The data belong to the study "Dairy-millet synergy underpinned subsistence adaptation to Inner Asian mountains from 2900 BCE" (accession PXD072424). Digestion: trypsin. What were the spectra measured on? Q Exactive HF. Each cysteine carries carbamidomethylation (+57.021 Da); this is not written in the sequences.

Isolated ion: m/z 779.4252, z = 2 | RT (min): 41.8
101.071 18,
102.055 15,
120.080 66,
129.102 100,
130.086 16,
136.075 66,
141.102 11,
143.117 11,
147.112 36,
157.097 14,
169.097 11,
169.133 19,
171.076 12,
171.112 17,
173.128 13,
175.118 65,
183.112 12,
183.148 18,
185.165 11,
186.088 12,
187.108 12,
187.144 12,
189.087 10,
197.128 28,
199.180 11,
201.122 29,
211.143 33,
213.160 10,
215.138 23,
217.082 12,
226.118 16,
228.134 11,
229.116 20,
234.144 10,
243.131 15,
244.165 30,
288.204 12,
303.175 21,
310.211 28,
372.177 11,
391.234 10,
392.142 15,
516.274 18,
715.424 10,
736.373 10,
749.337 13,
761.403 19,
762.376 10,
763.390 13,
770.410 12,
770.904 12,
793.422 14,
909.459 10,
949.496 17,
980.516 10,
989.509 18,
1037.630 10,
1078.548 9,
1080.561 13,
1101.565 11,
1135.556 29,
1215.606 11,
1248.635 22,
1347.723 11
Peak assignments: {"102.055": "Imm-E", "175.118": "y1", "183.148": "a2", "211.143": "b2", "310.211": "b3", "516.274": "y5-NH3", "763.390": "y7", "770.410": "parent-H2O 2+", "770.904": "parent-NH3 2+", "949.496": "y9", "1078.548": "y10", "1135.556": "y11", "1248.635": "y12", "1347.723": "y13"}
Proposed peptide: LPVLGESVTEGTISR, probability 99%
Calculated mass: 1556.8410 Da; Share of listed intensity explained: 25%; Precursor neutral mass: 1556.836 Da; Residues whose order the peaks leave open: L1-P2, S7-V8, T9-S14